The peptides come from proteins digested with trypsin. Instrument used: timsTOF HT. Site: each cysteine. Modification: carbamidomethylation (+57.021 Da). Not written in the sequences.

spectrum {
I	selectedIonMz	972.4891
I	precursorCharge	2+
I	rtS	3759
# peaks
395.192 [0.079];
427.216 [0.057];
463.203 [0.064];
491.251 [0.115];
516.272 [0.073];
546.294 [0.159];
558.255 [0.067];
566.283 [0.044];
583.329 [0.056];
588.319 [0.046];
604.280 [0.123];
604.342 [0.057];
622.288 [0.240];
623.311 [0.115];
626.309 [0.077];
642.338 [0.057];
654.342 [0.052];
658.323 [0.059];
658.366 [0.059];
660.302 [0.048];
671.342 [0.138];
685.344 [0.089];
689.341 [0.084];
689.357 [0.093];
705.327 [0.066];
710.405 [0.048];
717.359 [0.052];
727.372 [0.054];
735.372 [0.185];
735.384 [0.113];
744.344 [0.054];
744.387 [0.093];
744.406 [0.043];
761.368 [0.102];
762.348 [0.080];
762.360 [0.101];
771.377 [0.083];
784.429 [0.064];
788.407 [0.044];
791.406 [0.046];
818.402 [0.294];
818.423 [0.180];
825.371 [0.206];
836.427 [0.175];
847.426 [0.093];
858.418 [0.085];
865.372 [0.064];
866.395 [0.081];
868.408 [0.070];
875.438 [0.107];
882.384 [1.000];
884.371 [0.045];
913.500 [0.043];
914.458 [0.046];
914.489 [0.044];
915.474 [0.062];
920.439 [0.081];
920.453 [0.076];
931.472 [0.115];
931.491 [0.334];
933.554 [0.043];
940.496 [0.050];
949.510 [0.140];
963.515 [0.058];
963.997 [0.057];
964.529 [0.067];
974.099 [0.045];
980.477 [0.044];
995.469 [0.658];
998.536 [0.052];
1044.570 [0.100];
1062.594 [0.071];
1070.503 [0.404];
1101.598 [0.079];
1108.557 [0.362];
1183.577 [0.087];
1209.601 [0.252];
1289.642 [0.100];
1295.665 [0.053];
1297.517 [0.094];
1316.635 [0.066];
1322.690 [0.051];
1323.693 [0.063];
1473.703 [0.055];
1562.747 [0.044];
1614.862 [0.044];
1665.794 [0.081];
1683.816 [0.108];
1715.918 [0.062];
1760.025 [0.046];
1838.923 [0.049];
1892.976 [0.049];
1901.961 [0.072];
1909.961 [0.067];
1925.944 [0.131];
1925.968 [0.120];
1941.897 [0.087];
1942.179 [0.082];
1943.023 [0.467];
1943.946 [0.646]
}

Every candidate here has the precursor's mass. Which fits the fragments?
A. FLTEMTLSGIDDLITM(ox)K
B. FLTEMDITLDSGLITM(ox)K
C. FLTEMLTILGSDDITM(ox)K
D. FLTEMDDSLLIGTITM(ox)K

C
For the b and y ions, the match counts are 9 for A, 7 for B, 16 for C and 7 for D.

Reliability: confident
Fragment assignments:
m/z 882.38: y8
m/z 995.47: y9
m/z 1108.56: y10
m/z 931.49: b8-H2O
m/z 818.40: b7-H2O
m/z 1209.60: y11
m/z 622.29: b5
m/z 825.37: y7
m/z 735.37: b6
m/z 836.43: b7
m/z 949.51: b8
m/z 604.28: b5-H2O
m/z 491.25: b4
m/z 623.31: y5
m/z 931.47: y9-CH4SO
m/z 1683.82: y15
m/z 761.37: y7-CH4SO
m/z 1044.57: b9-H2O
m/z 1665.79: y15-H2O
m/z 1101.60: b10-H2O
m/z 395.19: y3
m/z 1062.59: b9
m/z 865.37: y8-NH3
m/z 1323.69: y12 M+1
m/z 727.37: y13++
m/z 717.36: b6-H2O
m/z 1322.69: y12
m/z 940.50: parent-CH4SO++